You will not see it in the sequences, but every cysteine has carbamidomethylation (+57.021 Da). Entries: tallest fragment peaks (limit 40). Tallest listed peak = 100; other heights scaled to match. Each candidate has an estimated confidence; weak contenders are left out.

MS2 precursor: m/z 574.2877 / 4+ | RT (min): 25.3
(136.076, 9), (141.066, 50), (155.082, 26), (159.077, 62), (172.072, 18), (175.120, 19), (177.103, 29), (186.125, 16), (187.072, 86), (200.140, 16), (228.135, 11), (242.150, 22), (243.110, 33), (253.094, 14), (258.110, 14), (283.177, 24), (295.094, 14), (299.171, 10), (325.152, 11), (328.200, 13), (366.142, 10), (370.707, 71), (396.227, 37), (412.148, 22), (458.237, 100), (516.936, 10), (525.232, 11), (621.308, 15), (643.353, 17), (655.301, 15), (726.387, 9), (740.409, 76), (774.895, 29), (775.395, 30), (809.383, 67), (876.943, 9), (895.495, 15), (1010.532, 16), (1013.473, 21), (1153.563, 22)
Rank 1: GEAGNIGFP[+15.9949]GPKGPSGDPGKPGER, 0.35
Fragment annotation: int(GP) = 155.08; a(2) = 159.08; int(GN) = 172.07; y(1) = 175.12; int(KG) = 186.13; b(2) = 187.07; int(NI-CO) = 200.14; int(NI) = 228.14; int(AGN) = 243.11; b(3) = 258.11; int(GPK) = 283.18; y(7)^2 = 370.71; int(P[+15.9949]GPK) = 396.23; b(5)-NH3 = 412.15; y(4) = 458.24; y(16)^3 = 516.94; b(6)-NH3 = 525.23; y(6) = 643.35; y(7) = 740.41; y(16)^2 = 774.90; y(16)^2 M+1 = 775.40; y(18)^2 = 876.94; b(11) = 1013.47; y(12) = 1153.56

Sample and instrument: Derived from Mus musculus. The sample was digested using trypsin. MS2 spectra: HCD, acquired on Q Exactive.